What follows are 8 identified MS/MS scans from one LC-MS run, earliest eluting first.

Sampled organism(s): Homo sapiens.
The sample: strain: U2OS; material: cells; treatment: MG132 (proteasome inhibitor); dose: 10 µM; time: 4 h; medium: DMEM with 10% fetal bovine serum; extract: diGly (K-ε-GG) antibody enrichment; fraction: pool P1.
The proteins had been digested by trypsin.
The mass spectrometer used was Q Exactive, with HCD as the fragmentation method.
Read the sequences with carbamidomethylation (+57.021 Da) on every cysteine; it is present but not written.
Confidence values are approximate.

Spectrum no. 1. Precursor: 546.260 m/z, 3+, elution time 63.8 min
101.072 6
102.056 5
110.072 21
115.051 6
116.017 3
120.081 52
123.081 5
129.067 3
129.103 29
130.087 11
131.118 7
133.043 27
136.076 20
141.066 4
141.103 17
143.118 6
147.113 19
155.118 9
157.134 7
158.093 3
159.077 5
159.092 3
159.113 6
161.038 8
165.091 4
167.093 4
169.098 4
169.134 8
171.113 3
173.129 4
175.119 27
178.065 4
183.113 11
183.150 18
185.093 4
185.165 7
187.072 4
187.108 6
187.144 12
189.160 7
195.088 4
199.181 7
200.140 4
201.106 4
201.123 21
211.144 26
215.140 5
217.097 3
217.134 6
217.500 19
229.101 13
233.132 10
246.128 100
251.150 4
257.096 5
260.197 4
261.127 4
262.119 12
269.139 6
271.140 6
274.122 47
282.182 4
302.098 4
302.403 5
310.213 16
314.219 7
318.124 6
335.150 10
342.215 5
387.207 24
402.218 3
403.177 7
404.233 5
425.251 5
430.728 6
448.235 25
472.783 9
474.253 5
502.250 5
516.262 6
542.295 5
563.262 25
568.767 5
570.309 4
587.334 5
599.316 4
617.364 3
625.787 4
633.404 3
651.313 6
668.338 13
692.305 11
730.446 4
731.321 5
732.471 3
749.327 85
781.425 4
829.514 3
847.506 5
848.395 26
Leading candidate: CLLCK(gg)VGEDLCR
Assignment confidence: near certain
Ion assignments: 175.119 y1; 335.150 y2; 448.235 y3; 563.262 y4; 692.305 y5; 749.327 y6; 848.395 y7; 625.787 y9²⁺; 274.122 b2; 387.207 b3; 158.093 y1-NH3; 318.124 y2-NH3; 731.321 y6-H2O; 133.043 a1; 246.128 a2; 302.098 int(GED); 516.262 int(LCK(gg)); 102.056 Imm-E

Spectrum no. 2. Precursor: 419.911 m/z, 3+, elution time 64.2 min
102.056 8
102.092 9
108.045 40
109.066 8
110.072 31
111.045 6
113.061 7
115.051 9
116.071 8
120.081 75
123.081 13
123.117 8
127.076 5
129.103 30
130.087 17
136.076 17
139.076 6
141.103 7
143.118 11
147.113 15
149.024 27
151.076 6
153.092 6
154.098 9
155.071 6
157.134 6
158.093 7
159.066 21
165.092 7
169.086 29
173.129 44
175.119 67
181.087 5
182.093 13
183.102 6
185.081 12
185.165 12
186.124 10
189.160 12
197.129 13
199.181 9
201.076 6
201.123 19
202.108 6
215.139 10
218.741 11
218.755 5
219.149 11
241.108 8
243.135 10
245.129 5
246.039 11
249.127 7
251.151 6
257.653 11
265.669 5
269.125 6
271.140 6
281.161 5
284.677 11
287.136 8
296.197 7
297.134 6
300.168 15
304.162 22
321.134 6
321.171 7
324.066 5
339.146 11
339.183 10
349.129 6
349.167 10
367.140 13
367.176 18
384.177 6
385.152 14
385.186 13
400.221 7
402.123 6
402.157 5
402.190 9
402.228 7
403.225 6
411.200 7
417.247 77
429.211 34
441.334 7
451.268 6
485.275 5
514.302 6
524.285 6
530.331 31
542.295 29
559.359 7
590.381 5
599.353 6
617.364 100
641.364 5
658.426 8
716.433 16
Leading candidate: GK(gg)EIVSLLER
Assignment confidence: near certain
Ion assignments: 175.119 y1; 304.162 y2; 417.247 y3; 530.331 y4; 265.669 y4²⁺; 617.364 y5; 716.433 y6; 300.168 b2; 429.211 b3; 542.295 b4; 641.364 b5; 158.093 y1-NH3; 287.136 y2-NH3; 400.221 y3-NH3; 599.353 y5-H2O; 411.200 b3-H2O; 524.285 b4-H2O; 514.302 a4; 485.275 int(K(gg)EI); 102.056 Imm-E

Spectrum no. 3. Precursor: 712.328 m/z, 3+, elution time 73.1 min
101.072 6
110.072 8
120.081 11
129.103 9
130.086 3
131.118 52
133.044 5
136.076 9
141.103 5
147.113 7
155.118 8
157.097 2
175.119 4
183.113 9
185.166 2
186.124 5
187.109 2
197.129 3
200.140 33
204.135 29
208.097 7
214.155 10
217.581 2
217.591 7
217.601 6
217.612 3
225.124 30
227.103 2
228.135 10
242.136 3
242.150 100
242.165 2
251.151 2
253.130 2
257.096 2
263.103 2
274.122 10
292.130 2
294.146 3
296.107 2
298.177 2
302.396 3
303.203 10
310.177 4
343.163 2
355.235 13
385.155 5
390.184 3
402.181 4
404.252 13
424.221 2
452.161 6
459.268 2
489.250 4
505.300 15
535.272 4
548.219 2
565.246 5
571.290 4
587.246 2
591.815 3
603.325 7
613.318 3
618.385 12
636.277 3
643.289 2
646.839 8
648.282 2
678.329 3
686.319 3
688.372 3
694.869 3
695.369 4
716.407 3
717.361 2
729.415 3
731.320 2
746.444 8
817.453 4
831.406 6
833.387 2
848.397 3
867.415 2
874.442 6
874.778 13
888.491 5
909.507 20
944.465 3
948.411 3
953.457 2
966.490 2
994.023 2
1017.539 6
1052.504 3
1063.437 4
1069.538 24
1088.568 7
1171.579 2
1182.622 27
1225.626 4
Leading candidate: M(ox)K(gg)VVENLQDDFDFNYK
Assignment confidence: very likely
Ion assignments: 147.113 y1; 310.177 y2; 424.221 y3; 571.290 y4; 686.319 y5; 833.387 y6; 948.411 y7; 1063.437 y8; 390.184 b2; 489.250 b3; 717.361 b5; 831.406 b6; 129.103 y1-H2O; 130.086 y1-NH3; 587.246 y9-H2O²⁺; 643.289 b10-NH3²⁺; 101.072 Imm-Q; 120.081 Imm-F; 136.076 Imm-Y
Probably co-isolated: LQLCYQLTTVGK (2+), giving 204.135 y2; 242.150 b2; 303.203 y3; 355.235 b3; 404.252 y4; 505.300 y5; 618.385 y6; 678.329 b5; 746.444 y7; 909.507 y8; 1069.538 y9; 1182.622 y10

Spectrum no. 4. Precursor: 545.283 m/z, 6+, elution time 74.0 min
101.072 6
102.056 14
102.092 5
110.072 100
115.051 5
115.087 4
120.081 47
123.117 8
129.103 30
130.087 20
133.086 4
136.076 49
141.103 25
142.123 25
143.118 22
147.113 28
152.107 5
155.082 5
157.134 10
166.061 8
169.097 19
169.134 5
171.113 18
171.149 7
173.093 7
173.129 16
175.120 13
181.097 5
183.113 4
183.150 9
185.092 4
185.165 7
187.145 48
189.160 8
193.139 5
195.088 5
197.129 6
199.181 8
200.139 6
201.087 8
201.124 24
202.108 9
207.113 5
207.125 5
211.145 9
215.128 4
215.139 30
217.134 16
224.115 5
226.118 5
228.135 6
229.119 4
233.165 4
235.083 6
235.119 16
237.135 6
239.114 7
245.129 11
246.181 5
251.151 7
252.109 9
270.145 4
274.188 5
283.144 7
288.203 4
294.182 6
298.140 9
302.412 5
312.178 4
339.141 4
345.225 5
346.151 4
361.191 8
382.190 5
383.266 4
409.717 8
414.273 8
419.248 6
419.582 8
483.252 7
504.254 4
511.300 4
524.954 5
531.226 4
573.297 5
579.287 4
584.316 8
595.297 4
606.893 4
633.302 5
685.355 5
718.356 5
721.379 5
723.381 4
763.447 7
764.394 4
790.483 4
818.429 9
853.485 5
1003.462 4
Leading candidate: ITPAETLNHPFVNM(ox)K(gg)HLLDFPHSNHVK
Assignment confidence: very likely
Ion assignments: 147.113 y1; 246.181 y2; 584.316 y5; 721.379 y6; 361.191 y6²⁺; 818.429 y7; 409.717 y7²⁺; 483.252 y8²⁺; 215.139 b2; 129.103 y1-H2O; 130.087 y1-NH3; 197.129 b2-H2O; 294.182 b3-H2O; 187.145 a2; 270.145 int(TPA); 298.140 int(PAE); 339.141 int(HSN); 382.190 int(HPF); 102.056 Imm-E; 110.072 Imm-H; 120.081 Imm-F

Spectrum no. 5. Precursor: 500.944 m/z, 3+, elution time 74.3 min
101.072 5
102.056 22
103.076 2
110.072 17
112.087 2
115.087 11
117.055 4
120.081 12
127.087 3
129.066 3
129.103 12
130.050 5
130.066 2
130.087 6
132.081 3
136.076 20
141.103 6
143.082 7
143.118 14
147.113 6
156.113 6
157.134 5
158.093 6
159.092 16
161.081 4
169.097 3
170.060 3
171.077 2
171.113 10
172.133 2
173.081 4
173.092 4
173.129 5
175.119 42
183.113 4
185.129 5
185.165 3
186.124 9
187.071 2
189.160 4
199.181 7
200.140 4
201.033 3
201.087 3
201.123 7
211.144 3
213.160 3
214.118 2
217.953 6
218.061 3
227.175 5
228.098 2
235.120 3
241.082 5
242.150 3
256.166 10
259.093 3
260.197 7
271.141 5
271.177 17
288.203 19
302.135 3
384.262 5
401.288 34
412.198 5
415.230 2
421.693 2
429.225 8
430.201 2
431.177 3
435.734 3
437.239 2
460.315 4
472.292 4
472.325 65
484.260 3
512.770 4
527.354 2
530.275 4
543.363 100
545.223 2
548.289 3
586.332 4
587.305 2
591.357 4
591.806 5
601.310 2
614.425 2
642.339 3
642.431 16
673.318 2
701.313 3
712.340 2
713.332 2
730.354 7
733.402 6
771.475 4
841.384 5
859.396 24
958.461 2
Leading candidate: WK(gg)TAEEVAALIR
Assignment confidence: near certain
Ion assignments: 175.119 y1; 288.203 y2; 401.288 y3; 472.325 y4; 543.363 y5; 642.431 y6; 771.475 y7; 429.225 b2; 530.275 b3; 601.310 b4; 730.354 b5; 859.396 b6; 430.201 b6²⁺; 958.461 b7; 158.093 y1-NH3; 271.177 y2-NH3; 384.262 y3-NH3; 412.198 b2-NH3; 712.340 b5-H2O; 713.332 b5-NH3; 841.384 b6-H2O; 421.693 b6-NH3²⁺; 115.087 int(AA-CO); 143.082 int(AA); 143.118 int(VA-CO); 157.134 int(AL-CO); 171.113 int(VA); 173.092 int(TA); 185.129 int(AL); 199.181 int(LI-CO); 201.087 int(AE); 227.175 int(LI); 241.082 int(EE-H2O); 242.150 int(VAA); 256.166 int(AAL); 259.093 int(EE); 302.135 int(TAE); 415.230 int(K(gg)TA); 431.177 int(TAEE); 102.056 Imm-E; 112.087 Imm-R-NH3; 159.092 Imm-W

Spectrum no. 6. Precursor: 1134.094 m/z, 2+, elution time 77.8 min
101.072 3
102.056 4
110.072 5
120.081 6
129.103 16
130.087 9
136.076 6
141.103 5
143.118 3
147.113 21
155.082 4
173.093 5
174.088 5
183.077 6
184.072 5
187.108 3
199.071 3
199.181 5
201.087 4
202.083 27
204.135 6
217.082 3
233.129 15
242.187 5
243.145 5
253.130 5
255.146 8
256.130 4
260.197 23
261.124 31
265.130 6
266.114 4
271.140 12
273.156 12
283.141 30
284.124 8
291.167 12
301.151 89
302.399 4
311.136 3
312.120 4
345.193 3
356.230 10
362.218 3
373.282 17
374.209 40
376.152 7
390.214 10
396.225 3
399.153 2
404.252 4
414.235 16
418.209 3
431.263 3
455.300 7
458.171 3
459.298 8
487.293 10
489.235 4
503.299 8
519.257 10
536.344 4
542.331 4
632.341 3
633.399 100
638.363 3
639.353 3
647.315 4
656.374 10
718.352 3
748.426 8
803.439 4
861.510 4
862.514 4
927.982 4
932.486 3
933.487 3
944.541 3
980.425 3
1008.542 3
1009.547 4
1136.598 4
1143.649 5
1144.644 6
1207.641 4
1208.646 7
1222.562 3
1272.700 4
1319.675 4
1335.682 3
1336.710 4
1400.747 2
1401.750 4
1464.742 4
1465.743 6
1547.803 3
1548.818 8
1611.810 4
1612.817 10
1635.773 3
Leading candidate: NSVLK(gg)FEQAQM(ox)LDPYLIK
Assignment confidence: near certain
Ion assignments: 147.113 y1; 260.197 y2; 373.282 y3; 536.344 y4; 633.399 y5; 748.426 y6; 861.510 y7; 1008.542 y8; 1136.598 y9; 1207.641 y10; 1464.742 y12; 1611.810 y13; 202.083 b2; 301.151 b3; 414.235 b4; 656.374 b5; 803.439 b6; 932.486 b7; 129.103 y1-H2O; 130.087 y1-NH3; 242.187 y2-H2O; 944.541 y8-CH4SO; 1143.649 y10-CH4SO; 1400.747 y12-CH4SO; 1547.803 y13-CH4SO; 184.072 b2-H2O; 283.141 b3-H2O; 284.124 b3-NH3; 396.225 b4-H2O; 638.363 b5-H2O; 639.353 b5-NH3; 174.088 a2; 273.156 a3; 187.108 int(SV); 233.129 int(PY-CO); 261.124 int(PY); 356.230 int(LK(gg)); 362.218 int(K(gg)F-CO); 374.209 int(PYL); 376.152 int(M(ox)LD); 390.214 int(K(gg)F); 455.300 int(VLK(gg)); 487.293 int(PYLI); 489.235 int(LDPY); 503.299 int(LK(gg)F); 519.257 int(K(gg)FE); 542.331 int(SVLK(gg)); 632.341 int(LK(gg)FE); 647.315 int(K(gg)FEQ); 101.072 Imm-Q; 102.056 Imm-E; 120.081 Imm-F; 136.076 Imm-Y; 862.514 y7 13C; 1144.644 y10-CH4SO 13C; 1465.743 y12 13C

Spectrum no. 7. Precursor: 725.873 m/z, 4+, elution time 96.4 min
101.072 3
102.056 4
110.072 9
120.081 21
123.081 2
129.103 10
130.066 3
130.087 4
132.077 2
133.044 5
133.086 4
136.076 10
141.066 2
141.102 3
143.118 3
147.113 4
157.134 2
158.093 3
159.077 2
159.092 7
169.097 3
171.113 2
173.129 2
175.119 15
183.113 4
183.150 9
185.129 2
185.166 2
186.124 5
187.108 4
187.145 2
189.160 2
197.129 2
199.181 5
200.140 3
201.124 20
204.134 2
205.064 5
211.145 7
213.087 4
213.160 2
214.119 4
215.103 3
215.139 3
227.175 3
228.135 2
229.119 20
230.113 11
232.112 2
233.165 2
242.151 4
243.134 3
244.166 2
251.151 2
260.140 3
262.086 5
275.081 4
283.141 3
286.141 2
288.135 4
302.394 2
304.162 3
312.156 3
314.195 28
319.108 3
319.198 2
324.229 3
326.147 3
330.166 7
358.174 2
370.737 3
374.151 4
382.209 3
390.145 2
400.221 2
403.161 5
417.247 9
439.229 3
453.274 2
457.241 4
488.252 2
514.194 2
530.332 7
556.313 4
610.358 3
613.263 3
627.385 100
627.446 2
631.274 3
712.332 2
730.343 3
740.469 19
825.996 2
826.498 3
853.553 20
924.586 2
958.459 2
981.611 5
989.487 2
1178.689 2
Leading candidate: VETWDVK(gg)DVVNCVGGM(ox)GALLPLLER
Assignment confidence: near certain
Ion assignments: 175.119 y1; 304.162 y2; 417.247 y3; 530.332 y4; 627.385 y5; 314.195 y5²⁺; 740.469 y6; 370.737 y6²⁺; 853.553 y7; 924.586 y8; 981.611 y9; 229.119 b2; 330.166 b3; 631.274 b5; 730.343 b6; 158.093 y1-NH3; 400.221 y3-NH3; 610.358 y5-NH3; 556.313 y10-NH3²⁺; 1178.689 y12-CH4SO; 312.156 b3-H2O; 613.263 b5-H2O; 712.332 b6-H2O; 201.124 a2; 157.134 int(AL-CO); 183.150 int(LP-CO); 185.129 int(AL); 186.124 int(VN-CO); 187.108 int(DV-CO); 199.181 int(LL-CO); 205.064 int(GM(ox)); 211.145 int(LP); 214.119 int(VN); 215.103 int(DV); 215.139 int(LE-CO); 227.175 int(LL); 242.151 int(GAL); 243.134 int(LE); 260.140 int(TW-CO); 262.086 int(GGM(ox)); 275.081 int(NC); 288.135 int(TW); 319.108 int(GGM(ox)G); 324.229 int(LLP); 358.174 int(K(gg)D); 374.151 int(VNC); 403.161 int(TWD); 453.274 int(PLLE); 457.241 int(DVK(gg)); 102.056 Imm-E; 133.044 Imm-C(cam); 159.092 Imm-W

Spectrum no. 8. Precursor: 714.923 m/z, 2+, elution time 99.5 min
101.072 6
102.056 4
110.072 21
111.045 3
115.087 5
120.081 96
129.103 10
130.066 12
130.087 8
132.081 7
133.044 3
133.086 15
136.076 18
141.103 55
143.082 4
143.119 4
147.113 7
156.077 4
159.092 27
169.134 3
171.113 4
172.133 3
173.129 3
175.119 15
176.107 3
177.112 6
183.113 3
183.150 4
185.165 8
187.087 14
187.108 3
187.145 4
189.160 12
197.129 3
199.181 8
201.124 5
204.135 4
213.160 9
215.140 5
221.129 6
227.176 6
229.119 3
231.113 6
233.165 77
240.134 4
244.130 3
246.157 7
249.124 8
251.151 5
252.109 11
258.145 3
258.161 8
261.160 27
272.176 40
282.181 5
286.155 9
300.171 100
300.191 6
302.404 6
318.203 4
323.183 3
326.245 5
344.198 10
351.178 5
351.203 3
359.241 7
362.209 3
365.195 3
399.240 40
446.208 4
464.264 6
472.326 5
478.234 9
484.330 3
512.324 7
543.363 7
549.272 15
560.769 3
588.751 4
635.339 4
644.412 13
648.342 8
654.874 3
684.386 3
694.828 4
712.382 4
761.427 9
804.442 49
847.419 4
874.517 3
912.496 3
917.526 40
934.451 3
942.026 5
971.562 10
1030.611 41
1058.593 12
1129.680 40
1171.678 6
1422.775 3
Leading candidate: IWVLICTALLAR
Assignment confidence: near certain
Ion assignments: 175.119 y1; 246.157 y2; 359.241 y3; 472.326 y4; 543.363 y5; 644.412 y6; 804.442 y7; 917.526 y8; 1030.611 y9; 1129.680 y10; 300.171 b2; 399.240 b3; 512.324 b4; 272.176 a2; 484.330 a4; 326.245 int(VLI); 446.208 int(ICTA); 133.044 Imm-C(cam); 159.092 Imm-W